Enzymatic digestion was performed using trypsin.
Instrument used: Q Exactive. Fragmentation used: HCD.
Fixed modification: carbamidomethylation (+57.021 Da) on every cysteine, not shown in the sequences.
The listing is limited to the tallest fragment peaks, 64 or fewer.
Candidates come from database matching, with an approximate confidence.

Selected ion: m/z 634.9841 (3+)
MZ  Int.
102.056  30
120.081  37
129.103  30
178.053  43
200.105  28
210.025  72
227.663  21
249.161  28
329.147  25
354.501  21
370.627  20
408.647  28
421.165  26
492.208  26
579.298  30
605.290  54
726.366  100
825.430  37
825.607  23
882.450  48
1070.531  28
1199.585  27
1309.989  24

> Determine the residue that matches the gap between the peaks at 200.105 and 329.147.
Gap: 129.042 | Match: glutamate (E) | Residue mass: 129.043

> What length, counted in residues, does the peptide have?
Peptide length = 18 residues.

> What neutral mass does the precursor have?
A neutral mass of 1901.930 Da follows from (m/z − 1.00728) × 3.

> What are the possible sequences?
  AGAEYIVESTGVFTTTEK: 99%

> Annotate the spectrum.
579.298 = y5; 726.366 = y6 +F; 825.430 = y7 +V; 882.450 = y8 +G; 1070.531 = y10 +ST; 1199.585 = y11 +E; 200.105 = b3 +AGA; 329.147 = b4 +E; 492.208 = b5 +Y; 605.290 = b6 +I; 129.103 = y1-H2O; 102.056 = imm(E); 120.081 = imm(F)

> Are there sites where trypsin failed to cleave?
It has none.

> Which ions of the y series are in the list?
y5, y6, y7, y8, y10 and y11.

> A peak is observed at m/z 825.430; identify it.
Identity of m/z 825.430: y7 - the last 7 residues (VFTTTEK), charge 1+.

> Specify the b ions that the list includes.
b3, b4, b5 and b6.